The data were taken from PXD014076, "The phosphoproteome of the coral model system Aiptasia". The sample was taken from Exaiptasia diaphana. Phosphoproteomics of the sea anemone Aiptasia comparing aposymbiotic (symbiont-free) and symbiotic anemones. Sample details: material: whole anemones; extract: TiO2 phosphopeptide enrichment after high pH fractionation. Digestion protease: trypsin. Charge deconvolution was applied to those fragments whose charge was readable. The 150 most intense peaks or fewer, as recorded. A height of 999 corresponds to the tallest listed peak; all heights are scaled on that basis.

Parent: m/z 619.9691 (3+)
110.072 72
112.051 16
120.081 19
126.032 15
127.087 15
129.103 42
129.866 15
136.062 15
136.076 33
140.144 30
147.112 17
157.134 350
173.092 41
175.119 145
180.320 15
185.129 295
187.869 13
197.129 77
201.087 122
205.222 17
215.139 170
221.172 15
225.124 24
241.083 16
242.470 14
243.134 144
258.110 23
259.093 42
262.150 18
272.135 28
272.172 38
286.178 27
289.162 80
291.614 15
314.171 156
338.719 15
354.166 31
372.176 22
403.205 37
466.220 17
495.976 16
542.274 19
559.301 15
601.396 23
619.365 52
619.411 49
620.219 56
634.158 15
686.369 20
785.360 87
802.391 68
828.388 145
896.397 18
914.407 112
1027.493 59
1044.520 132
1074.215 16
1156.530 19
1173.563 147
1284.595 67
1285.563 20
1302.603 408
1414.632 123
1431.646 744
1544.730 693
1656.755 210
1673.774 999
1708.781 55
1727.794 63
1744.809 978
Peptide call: IAELEEELENERNNR - 99%
PTMs: none; Precursor mass error: -0.5 ppm; Bonds covered: 13 of 14; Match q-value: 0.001; Neutral mass: 1856.885 Da; Order not fixed by the main ion series: N10-E11
Fragment matches:
ion	m/z
a2	157.134
int AE-CO	173.092
y1	175.119
b2	185.129
int AE	201.087
int EL-CO	215.139
int EL-H2O	225.124
int EE-H2O	241.083
int EL	243.134
int EE	259.093
y2-NH3	272.135
a3	286.178
y2	289.162
b3	314.171
int ELE-H2O	354.166
int ELE	372.176
y3	403.205
y7²⁺	466.220
y4-NH3	542.274
y4	559.301
y6	802.391
y13-H2O²⁺	828.388
y7-NH3	914.407
y8-NH3	1027.493
y8	1044.520
y9-NH3	1156.530
y9	1173.563
y10-H2O	1284.595
y10	1302.603
y11-NH3	1414.632
y11	1431.646
y12	1544.730
y13-NH3	1656.755
y13	1673.774
y14-NH3	1727.794
y14	1744.809